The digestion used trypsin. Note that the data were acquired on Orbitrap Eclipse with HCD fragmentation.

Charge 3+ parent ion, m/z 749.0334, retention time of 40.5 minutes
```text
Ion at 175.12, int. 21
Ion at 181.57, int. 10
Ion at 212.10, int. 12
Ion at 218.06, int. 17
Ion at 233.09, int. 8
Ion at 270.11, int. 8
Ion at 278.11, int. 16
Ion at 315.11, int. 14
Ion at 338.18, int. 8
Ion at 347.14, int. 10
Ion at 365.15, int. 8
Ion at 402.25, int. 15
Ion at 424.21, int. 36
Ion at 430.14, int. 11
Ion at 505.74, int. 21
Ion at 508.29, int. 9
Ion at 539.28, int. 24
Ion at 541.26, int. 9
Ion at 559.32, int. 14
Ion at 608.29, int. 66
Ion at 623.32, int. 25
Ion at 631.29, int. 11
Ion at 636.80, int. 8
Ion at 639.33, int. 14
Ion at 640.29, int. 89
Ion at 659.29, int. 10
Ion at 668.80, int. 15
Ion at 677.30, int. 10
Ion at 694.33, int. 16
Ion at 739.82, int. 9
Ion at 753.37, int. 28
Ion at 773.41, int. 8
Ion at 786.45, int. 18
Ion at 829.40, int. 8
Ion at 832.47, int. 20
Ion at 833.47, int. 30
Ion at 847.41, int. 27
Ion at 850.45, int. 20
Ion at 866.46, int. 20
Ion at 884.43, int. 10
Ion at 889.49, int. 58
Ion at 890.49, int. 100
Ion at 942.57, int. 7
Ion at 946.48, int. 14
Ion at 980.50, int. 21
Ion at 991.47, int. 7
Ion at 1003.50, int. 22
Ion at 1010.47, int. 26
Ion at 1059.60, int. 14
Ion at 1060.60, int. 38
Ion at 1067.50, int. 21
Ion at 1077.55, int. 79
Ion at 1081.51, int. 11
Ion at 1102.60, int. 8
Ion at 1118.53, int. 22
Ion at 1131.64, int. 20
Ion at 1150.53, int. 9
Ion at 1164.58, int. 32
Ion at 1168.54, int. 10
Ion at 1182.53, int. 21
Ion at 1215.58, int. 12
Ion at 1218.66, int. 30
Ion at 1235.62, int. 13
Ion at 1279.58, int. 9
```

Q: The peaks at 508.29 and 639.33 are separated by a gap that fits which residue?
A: Gap: 131.04 | Match: methionine (M) | Residue mass: 131.04

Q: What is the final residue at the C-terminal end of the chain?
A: R, arginine.

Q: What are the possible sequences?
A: EHHSSVK(+42.01)YASPNLNMK(+42.01)YR 0.90

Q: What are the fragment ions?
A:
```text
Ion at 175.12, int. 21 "y1"
Ion at 181.57, int. 10 "n/a"
Ion at 212.10, int. 12 "n/a"
Ion at 218.06, int. 17 "n/a"
Ion at 233.09, int. 8 "n/a"
Ion at 270.11, int. 8 "n/a"
Ion at 278.11, int. 16 "n/a"
Ion at 315.11, int. 14 "n/a"
Ion at 338.18, int. 8 "y2"
Ion at 347.14, int. 10 "n/a"
Ion at 365.15, int. 8 "n/a"
Ion at 402.25, int. 15 "n/a"
Ion at 424.21, int. 36 "b7++"
Ion at 430.14, int. 11 "n/a"
Ion at 505.74, int. 21 "b8++"
Ion at 508.29, int. 9 "y3"
Ion at 539.28, int. 24 "y8++"
Ion at 541.26, int. 9 "b9++"
Ion at 559.32, int. 14 "n/a"
Ion at 608.29, int. 66 "n/a"
Ion at 623.32, int. 25 "n/a"
Ion at 631.29, int. 11 "n/a"
Ion at 636.80, int. 8 "n/a"
Ion at 639.33, int. 14 "y4"
Ion at 640.29, int. 89 "n/a"
Ion at 659.29, int. 10 "b6-H2O"
Ion at 668.80, int. 15 "n/a"
Ion at 677.30, int. 10 "b6"
Ion at 694.33, int. 16 "n/a"
Ion at 739.82, int. 9 "n/a"
Ion at 753.37, int. 28 "y5"
Ion at 773.41, int. 8 "n/a"
Ion at 786.45, int. 18 "n/a"
Ion at 829.40, int. 8 "b7-H2O"
Ion at 832.47, int. 20 "n/a"
Ion at 833.47, int. 30 "n/a"
Ion at 847.41, int. 27 "b7"
Ion at 850.45, int. 20 "n/a"
Ion at 866.46, int. 20 "y6"
Ion at 884.43, int. 10 "n/a"
Ion at 889.49, int. 58 "n/a"
Ion at 890.49, int. 100 "n/a"
Ion at 942.57, int. 7 "n/a"
Ion at 946.48, int. 14 "n/a"
Ion at 980.50, int. 21 "y7"
Ion at 991.47, int. 7 "n/a"
Ion at 1003.50, int. 22 "n/a"
Ion at 1010.47, int. 26 "b8"
Ion at 1059.60, int. 14 "n/a"
Ion at 1060.60, int. 38 "n/a"
Ion at 1067.50, int. 21 "n/a"
Ion at 1077.55, int. 79 "y8"
Ion at 1081.51, int. 11 "b9"
Ion at 1102.60, int. 8 "n/a"
Ion at 1118.53, int. 22 "n/a"
Ion at 1131.64, int. 20 "n/a"
Ion at 1150.53, int. 9 "b10-H2O"
Ion at 1164.58, int. 32 "y9"
Ion at 1168.54, int. 10 "b10"
Ion at 1182.53, int. 21 "n/a"
Ion at 1215.58, int. 12 "n/a"
Ion at 1218.66, int. 30 "n/a"
Ion at 1235.62, int. 13 "y10"
Ion at 1279.58, int. 9 "n/a"
```

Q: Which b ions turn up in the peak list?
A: b6, b7, b8, b9 and b10.

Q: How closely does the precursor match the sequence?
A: The error is +1.7 ppm, given a calculated m/z of 749.0321.